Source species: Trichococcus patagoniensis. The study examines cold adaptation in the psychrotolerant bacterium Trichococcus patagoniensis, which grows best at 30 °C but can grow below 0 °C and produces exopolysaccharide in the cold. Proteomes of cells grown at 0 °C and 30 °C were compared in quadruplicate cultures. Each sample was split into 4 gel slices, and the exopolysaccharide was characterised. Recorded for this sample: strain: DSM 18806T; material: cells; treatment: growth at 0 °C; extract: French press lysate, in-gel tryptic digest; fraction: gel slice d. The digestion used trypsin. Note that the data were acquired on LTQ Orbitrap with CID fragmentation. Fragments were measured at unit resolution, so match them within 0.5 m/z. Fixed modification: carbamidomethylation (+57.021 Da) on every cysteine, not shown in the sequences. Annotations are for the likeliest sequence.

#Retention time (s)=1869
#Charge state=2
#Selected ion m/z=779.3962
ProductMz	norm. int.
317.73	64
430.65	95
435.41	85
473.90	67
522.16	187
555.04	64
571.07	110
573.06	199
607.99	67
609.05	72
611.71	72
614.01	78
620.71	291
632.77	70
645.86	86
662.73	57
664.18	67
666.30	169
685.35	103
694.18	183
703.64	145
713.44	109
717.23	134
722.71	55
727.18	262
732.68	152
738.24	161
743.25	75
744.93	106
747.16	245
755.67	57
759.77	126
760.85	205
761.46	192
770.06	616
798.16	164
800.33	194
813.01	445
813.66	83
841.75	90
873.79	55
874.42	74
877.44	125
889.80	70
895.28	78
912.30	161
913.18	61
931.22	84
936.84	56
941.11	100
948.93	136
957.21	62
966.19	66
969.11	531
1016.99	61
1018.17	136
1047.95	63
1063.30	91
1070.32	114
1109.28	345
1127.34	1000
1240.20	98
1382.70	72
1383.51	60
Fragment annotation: 522.16 -> y4, 609.05 -> y5, 666.30 -> y6, 813.01 -> y7, 912.30 -> y8, 969.11 -> y9, 1070.32 -> y10, 1127.34 -> y11, 620.71 -> y12++, 694.18 -> y13++, 722.71 -> y14++, 895.28 -> y8-NH3, 611.71 -> y12-H2O++, 685.35 -> y13-H2O++, 571.07 -> b6-H2O, 727.18 -> b8-H2O, 874.42 -> b9-H2O, 931.22 -> b10-H2O, 770.06 -> precursor-H2O++, 913.18 -> y8 isotope
Sequence: IGFIGTGVM[Oxidation]GSSM[Oxidation]IR [99%]
Modified residues: oxidation on M9 and oxidation on M13; Precursor mass error: +5.6 ppm; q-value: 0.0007; Protein's organism: Trichococcus patagoniensis; Neutral mass: 1556.778 Da